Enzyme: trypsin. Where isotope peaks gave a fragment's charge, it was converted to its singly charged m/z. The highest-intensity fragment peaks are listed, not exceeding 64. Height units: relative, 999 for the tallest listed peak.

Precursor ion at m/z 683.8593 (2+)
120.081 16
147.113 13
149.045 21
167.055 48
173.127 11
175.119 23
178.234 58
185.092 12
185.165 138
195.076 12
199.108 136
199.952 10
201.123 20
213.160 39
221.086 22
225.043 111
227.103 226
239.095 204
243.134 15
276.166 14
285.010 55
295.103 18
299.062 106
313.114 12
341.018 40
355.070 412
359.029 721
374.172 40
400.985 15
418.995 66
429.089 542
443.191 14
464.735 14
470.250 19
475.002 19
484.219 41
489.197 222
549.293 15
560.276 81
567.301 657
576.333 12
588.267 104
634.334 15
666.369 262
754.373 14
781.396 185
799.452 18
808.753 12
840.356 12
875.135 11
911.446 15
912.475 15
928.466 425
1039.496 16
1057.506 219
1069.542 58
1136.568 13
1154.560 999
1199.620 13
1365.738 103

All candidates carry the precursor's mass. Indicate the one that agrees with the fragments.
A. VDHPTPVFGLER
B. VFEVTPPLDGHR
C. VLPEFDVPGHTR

Option C, VLPEFDVPGHTR.

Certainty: very strong
Ion assignments: 120.081 F immonium; 175.119 y1+; 185.165 a2+; 199.108 PE-CO internal; 213.160 b2+; 227.103 PE internal; 276.166 y2+; 374.172 PEF internal; 464.735 y8++; 470.250 y4+; 489.197 PEFD internal; 549.293 y5-H2O+; 567.301 y5+; 588.267 PEFDV internal; 666.369 y6+; 781.396 y7+; 911.446 y8-NH3+; 928.466 y8+; 1039.496 y9-H2O+; 1057.506 y9+; 1154.560 y10+